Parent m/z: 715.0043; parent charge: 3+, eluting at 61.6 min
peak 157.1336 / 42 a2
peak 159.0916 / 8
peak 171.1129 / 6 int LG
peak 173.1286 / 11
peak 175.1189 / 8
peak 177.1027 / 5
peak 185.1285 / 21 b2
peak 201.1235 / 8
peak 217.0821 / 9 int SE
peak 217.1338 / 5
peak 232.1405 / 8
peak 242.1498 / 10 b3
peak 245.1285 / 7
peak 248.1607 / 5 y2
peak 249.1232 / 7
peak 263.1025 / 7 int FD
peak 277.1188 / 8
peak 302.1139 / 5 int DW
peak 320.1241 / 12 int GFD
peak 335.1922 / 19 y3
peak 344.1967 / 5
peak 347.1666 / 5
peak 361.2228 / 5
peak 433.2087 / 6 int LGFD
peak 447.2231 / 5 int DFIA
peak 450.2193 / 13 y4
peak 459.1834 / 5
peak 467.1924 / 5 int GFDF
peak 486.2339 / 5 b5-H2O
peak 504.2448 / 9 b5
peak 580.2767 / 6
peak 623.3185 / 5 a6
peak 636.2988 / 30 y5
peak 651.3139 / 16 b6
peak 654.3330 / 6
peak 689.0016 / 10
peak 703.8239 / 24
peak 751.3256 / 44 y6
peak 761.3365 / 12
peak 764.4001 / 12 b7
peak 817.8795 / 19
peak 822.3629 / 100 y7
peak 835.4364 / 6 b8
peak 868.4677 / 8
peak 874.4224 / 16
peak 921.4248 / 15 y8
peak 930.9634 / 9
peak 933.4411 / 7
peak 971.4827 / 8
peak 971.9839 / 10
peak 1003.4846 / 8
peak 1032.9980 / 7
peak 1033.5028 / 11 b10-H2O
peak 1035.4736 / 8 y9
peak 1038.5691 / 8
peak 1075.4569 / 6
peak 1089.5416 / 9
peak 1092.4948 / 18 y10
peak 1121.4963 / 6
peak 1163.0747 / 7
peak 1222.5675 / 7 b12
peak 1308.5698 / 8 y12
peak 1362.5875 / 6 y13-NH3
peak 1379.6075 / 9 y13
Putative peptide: ALGFDFIASEGNVADWDSTK
Confidence: 0.99
Molecular formula: C96H139N23O33 | Precursor mass error: +0.2 ppm | Matched intensity: 63% | Bonds covered: 15 of 19 | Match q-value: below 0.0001 | Protein match: Acetoacetyl-CoA reductase (phaB, P14697) | Measured neutral mass: 2141.991 Da

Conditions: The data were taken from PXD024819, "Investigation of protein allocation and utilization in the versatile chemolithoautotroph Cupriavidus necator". The sample comes from Cupriavidus necator H16. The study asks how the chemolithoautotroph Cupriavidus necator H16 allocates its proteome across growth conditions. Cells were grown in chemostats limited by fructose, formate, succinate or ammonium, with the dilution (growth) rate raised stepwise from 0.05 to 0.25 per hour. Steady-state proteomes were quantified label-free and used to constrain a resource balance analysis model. Recorded for this sample: strain: H16 (DSM 428); genome: GCA_000009285.2; material: whole cells; setting: chemostat steady state; medium: minimal medium, ammonium limitation (fructose carbon source); dilution rate: 0.20 per hour. Digest: trypsin. How were the spectra acquired? On Q Exactive HF, using HCD.